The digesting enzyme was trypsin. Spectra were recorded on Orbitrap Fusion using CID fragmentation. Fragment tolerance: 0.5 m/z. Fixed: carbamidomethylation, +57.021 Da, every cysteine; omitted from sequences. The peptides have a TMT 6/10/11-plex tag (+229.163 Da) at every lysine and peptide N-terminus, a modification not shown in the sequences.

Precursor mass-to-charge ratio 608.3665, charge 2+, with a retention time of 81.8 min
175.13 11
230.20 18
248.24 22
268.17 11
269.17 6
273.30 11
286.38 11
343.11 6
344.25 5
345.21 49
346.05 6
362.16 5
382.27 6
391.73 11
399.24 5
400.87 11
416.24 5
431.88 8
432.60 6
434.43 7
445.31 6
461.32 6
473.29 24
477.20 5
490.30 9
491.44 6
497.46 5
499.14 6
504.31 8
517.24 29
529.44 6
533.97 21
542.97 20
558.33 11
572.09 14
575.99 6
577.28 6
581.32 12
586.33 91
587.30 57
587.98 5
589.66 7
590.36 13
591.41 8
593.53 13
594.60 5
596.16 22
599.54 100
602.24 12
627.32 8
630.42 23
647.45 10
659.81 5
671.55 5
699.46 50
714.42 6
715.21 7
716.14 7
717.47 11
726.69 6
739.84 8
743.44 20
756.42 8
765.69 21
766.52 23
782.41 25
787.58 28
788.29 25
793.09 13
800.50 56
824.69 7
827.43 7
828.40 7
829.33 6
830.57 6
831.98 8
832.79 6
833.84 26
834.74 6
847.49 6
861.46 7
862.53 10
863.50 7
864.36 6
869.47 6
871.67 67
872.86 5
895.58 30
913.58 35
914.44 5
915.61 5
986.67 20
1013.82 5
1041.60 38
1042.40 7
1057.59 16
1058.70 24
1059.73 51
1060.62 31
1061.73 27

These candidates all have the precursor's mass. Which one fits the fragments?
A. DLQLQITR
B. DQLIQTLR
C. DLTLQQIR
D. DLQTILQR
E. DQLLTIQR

Option E, DQLLTIQR. Ion types: b and y; matched: 9 for A, 11 for B, 6 for C, 10 for D and 13 for E.

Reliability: confident, 99%
Explained peaks:
y1 175.13
y3 416.24
y4 517.24
y5 630.42
y6 743.44
y7 871.67
b1 345.21
b2 473.29
b3 586.33
b4 699.46
b5 800.50
b6 913.58
b7 1041.60
y3-NH3 399.24
b5-H2O 782.41
b6-H2O 895.58
a2 445.31
a3 558.33
precursor-H2O 2+ 599.54
y7 13C 872.86
b6 13C 914.44